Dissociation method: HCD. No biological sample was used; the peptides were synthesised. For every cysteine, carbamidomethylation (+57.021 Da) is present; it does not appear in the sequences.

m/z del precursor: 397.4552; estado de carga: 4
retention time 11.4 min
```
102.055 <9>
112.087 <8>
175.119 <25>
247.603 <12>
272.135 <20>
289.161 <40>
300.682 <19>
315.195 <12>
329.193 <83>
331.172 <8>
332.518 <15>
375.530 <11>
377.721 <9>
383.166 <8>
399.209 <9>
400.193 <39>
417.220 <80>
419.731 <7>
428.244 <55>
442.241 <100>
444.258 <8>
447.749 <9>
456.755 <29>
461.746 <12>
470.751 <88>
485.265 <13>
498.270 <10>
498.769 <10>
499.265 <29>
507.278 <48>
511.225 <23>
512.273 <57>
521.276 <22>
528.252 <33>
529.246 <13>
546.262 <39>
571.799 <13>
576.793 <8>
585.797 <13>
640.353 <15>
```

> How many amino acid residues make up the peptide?
14 residues long.

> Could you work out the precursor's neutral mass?
1585.792 Da. Working: subtract the proton mass 1.00728 from the m/z, then multiply by 4.

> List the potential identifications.
  RSSIRGPEGTEQNR 0.99

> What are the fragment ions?
442.24 b8++ | 470.75 b9++ | 329.19 b6++ | 417.22 y3 | 512.27 b10-H2O++ | 289.16 y2 | 546.26 y4 | 400.19 y3-NH3 | 528.25 y4-H2O | 175.12 y1 | 521.28 b10++ | 272.14 y2-NH3 | 300.68 b5++ | 640.35 b6-NH3 | 585.80 b11++ | 461.75 b9-H2O++ | 102.06 imm. E | 399.21 y3-H2O | 377.72 b7++ | 444.26 b4 | 112.09 imm. R-NH3 | 331.17 b3 | 576.79 b11-H2O++